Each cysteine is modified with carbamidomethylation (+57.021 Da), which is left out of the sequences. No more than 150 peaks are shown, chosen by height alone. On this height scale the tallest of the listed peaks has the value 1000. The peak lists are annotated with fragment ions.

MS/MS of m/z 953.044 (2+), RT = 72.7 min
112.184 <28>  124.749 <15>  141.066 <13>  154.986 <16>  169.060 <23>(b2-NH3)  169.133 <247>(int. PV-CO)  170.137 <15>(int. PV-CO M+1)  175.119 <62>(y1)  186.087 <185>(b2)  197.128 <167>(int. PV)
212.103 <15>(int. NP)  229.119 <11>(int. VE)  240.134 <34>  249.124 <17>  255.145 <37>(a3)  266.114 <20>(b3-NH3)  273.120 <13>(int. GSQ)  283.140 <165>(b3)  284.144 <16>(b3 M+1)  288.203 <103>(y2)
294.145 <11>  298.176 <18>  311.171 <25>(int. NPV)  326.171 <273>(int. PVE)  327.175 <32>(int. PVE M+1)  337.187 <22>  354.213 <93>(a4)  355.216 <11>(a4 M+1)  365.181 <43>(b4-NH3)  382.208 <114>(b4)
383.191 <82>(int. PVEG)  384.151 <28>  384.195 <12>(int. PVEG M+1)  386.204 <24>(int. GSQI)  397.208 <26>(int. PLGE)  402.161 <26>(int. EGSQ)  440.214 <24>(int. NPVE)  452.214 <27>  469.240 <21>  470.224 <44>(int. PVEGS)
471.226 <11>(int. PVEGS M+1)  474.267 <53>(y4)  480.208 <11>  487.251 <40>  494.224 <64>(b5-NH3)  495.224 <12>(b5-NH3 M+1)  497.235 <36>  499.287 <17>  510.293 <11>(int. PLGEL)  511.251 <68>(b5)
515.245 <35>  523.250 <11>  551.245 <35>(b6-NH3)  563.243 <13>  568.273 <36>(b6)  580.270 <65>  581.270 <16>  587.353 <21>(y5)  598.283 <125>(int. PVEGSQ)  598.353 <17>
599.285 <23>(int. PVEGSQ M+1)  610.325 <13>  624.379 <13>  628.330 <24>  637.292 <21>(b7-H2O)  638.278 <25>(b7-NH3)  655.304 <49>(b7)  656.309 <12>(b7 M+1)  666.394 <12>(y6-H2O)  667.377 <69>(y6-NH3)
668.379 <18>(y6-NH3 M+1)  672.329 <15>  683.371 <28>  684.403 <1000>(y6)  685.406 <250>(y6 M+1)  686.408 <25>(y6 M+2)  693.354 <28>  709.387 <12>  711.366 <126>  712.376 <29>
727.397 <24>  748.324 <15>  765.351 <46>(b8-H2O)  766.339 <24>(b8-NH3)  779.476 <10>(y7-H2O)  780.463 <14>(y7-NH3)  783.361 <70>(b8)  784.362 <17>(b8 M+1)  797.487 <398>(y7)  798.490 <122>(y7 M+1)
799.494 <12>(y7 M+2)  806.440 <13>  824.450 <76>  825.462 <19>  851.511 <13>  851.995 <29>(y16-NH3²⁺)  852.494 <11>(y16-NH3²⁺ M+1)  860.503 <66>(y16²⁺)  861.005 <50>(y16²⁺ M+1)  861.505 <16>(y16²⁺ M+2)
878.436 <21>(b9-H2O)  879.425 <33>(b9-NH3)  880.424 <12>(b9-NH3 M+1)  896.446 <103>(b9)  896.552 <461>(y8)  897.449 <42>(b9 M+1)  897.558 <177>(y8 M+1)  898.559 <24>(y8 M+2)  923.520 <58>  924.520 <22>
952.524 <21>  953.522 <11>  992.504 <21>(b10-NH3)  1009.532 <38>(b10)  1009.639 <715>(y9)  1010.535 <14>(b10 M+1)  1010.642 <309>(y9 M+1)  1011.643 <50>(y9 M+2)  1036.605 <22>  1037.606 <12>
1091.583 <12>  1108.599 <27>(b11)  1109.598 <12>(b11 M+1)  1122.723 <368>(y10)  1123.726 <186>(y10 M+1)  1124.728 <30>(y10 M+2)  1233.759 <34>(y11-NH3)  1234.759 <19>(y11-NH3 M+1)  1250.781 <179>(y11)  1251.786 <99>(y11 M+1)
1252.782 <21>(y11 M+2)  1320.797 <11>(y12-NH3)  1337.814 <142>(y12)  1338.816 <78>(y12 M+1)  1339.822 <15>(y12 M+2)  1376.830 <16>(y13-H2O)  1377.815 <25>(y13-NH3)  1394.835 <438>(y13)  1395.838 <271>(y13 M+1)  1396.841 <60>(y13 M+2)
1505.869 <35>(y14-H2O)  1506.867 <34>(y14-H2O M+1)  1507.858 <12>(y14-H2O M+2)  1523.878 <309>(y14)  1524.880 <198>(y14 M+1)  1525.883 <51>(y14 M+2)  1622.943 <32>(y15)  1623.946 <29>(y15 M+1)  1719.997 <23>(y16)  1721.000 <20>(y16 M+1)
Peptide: ANPVEGSQIIVIPLGELR, almost certain
Elemental formula: C85H145N23O26; Matched intensity: 89%; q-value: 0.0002; Residues the ladder does not order: A1-N2, G15-E16

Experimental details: The sample was digested using trypsin. Recorded with HCD fragmentation (instrument: Orbitrap Exploris 480).